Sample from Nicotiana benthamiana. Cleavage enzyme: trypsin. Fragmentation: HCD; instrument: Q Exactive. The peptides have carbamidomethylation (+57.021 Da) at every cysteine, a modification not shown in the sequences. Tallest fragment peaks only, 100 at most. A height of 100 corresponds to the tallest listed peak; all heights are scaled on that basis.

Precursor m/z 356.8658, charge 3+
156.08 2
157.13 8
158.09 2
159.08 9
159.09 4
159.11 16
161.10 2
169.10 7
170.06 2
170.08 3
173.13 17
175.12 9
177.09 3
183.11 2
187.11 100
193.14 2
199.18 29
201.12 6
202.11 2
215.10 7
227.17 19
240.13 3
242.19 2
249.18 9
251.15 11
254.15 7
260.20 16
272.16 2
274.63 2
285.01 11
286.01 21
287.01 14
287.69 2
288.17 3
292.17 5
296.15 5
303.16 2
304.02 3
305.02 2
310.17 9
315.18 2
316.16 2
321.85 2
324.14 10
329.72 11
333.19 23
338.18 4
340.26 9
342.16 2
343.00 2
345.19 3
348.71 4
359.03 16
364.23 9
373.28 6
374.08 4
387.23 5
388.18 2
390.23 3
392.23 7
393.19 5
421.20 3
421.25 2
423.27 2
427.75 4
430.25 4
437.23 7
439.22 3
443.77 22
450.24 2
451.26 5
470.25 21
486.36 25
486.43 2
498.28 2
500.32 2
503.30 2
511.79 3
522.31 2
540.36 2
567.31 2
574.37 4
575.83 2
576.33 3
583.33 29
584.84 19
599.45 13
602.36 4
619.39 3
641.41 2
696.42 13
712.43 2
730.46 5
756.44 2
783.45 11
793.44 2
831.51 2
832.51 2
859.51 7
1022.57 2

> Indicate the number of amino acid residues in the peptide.
9 residues long.

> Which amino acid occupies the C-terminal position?
Lysine, written K.

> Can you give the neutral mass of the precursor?
Take the m/z, subtract 1.00728, multiply what remains by 3, and you get 1067.576 Da.

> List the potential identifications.
1. DVASILHWK - near certain, 99%

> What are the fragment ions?
159.09,Imm-W
187.11,a2+
215.10,b2+
254.15,int(ASI-H2O)
272.16,int(ASI)
292.17,y4++
315.18,y2-H2O+
316.16,y2-NH3+
333.19,y2+
348.71,y5++
364.23,int(ILH)
392.23,y6++
427.75,y7++
437.23,int(LHW)
451.26,int(SILH)
470.25,y3+
583.33,y4+
696.42,y5+
783.45,y6+

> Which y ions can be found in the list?
y2, y3, y4, y5, y6 and y7.

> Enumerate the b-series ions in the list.
b2.

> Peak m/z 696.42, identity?
m/z 696.42 is assigned as y5+, that is, the last 5 residues (ILHWK), charge 1+.